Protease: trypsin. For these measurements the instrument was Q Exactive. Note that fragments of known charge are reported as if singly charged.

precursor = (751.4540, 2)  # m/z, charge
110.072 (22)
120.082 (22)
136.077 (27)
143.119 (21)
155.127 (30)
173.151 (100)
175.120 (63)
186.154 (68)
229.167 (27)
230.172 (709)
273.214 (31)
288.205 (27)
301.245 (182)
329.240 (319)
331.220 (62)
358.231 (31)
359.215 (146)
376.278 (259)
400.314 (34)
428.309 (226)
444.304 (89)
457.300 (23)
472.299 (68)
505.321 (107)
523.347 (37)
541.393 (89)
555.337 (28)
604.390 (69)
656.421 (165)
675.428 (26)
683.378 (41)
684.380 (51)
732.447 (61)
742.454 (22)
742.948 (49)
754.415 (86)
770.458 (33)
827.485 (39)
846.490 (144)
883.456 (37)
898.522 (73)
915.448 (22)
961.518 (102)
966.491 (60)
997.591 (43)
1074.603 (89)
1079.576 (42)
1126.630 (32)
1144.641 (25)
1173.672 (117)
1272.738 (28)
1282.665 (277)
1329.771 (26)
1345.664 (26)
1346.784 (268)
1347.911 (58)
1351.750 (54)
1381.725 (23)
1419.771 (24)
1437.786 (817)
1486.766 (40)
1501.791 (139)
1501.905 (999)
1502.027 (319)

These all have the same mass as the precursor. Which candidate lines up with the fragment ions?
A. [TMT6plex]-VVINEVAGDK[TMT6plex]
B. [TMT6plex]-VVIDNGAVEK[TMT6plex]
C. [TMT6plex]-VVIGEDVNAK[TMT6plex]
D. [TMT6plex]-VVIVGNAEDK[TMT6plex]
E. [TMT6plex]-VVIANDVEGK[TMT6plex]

Candidate B. b and y ions matched to peaks: 8 for A, 18 for B, 8 for C, 8 for D and 8 for E.

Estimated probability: 0.99
What each peak is: 376.278 [y(1)], 505.321 [y(2)], 604.390 [y(3)], 675.428 [y(4)], 732.447 [y(5)], 846.490 [y(6)], 961.518 [y(7)], 1074.603 [y(8)], 1173.672 [y(9)], 329.240 [b(1)], 428.309 [b(2)], 541.393 [b(3)], 656.421 [b(4)], 770.458 [b(5)], 827.485 [b(6)], 898.522 [b(7)], 997.591 [b(8)], 1126.630 [b(9)], 301.245 [a(1)], 400.314 [a(2)], 742.454 [precursor-18^2], 742.948 [precursor-17^2], 1501.905 [precursor], 230.172 [tag ion]